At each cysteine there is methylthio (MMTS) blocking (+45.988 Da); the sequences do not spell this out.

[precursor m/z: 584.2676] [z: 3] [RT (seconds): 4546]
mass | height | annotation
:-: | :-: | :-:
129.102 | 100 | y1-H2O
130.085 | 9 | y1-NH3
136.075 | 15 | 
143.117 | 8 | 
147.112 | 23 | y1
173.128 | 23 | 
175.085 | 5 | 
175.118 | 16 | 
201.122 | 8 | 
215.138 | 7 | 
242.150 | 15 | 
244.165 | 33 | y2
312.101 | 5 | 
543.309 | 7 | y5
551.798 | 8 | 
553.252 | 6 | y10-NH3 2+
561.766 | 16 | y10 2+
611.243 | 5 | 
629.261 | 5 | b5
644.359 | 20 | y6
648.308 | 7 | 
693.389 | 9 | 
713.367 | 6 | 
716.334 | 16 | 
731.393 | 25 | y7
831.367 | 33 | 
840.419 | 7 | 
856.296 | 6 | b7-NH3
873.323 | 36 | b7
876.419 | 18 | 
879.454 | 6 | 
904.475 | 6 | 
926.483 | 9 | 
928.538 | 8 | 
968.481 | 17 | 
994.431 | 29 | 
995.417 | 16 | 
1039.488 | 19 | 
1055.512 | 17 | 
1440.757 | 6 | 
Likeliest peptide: ENRDNEDFSTADLPK
Probability: 99%
Also possible: none close
Modified residues: none
Error: +0.2 ppm
Matched intensity: 45%
Cleavages seen: 7 of 14
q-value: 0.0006
From protein: Chitin synthase regulator SKT5 (SKT5, P34226)
Species: Saccharomyces cerevisiae

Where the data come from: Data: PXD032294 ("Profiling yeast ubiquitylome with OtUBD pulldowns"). The sample was obtained from Saccharomyces cerevisiae. Recorded for this sample: material: whole cell lysate, affinity pulldown eluate; medium: YPD; time: mid-exponential phase. Cleaved with trypsin. The instrument in this experiment was Q Exactive.